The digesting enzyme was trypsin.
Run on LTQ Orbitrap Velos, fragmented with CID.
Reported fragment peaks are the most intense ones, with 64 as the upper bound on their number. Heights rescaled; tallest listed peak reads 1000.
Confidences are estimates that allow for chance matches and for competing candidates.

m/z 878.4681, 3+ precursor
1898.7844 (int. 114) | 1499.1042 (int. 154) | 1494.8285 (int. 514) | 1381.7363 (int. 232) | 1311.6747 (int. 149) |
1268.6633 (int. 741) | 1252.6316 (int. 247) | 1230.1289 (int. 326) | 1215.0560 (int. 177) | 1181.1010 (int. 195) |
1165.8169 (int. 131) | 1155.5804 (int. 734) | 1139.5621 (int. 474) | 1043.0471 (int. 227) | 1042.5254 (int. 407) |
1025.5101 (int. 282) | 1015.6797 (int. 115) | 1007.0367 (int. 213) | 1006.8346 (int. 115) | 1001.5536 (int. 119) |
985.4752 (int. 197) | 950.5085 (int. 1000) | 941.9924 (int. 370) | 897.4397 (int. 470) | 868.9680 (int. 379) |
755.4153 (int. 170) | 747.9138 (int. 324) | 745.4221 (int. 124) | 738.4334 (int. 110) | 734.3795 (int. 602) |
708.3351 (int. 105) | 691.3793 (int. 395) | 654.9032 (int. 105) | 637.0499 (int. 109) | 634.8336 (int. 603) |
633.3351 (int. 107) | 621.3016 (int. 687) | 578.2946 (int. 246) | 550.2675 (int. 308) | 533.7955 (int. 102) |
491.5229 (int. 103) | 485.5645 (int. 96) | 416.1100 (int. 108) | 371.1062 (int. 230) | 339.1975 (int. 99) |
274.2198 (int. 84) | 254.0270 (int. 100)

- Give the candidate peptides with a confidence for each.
  [-17.0265]-QFLNRDDIGIILINQYIAEM[+15.9949]VR
Reliability: 99%

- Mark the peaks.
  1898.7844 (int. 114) none | 1499.1042 (int. 154) none | 1494.8285 (int. 514) b13 | 1381.7363 (int. 232) b12 | 1311.6747 (int. 149) none |
1268.6633 (int. 741) b11 | 1252.6316 (int. 247) y10 | 1230.1289 (int. 326) b21^2 | 1215.0560 (int. 177) none | 1181.1010 (int. 195) none |
1165.8169 (int. 131) none | 1155.5804 (int. 734) b10 | 1139.5621 (int. 474) y9 | 1043.0471 (int. 227) none | 1042.5254 (int. 407) none |
1025.5101 (int. 282) y8 | 1015.6797 (int. 115) none | 1007.0367 (int. 213) b17^2 | 1006.8346 (int. 115) none | 1001.5536 (int. 119) none |
985.4752 (int. 197) b8 | 950.5085 (int. 1000) b16^2 | 941.9924 (int. 370) b16-17^2 | 897.4397 (int. 470) y7 | 868.9680 (int. 379) b15^2 |
755.4153 (int. 170) none | 747.9138 (int. 324) b13^2 | 745.4221 (int. 124) none | 738.4334 (int. 110) none | 734.3795 (int. 602) y6 |
708.3351 (int. 105) none | 691.3793 (int. 395) b12^2 | 654.9032 (int. 105) none | 637.0499 (int. 109) none | 634.8336 (int. 603) b11^2 |
633.3351 (int. 107) none | 621.3016 (int. 687) y5 | 578.2946 (int. 246) b10^2 | 550.2675 (int. 308) y4 | 533.7955 (int. 102) none |
491.5229 (int. 103) none | 485.5645 (int. 96) none | 416.1100 (int. 108) none | 371.1062 (int. 230) none | 339.1975 (int. 99) none |
274.2198 (int. 84) none | 254.0270 (int. 100) none

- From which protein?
  V-type proton ATPase subunit F (ATP6V1F, Q16864), residues 54 to 75.

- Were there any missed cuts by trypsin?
  missed=1; after R5.

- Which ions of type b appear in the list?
  b8, b10, b11, b12, b13, b15, b16, b17 and b21.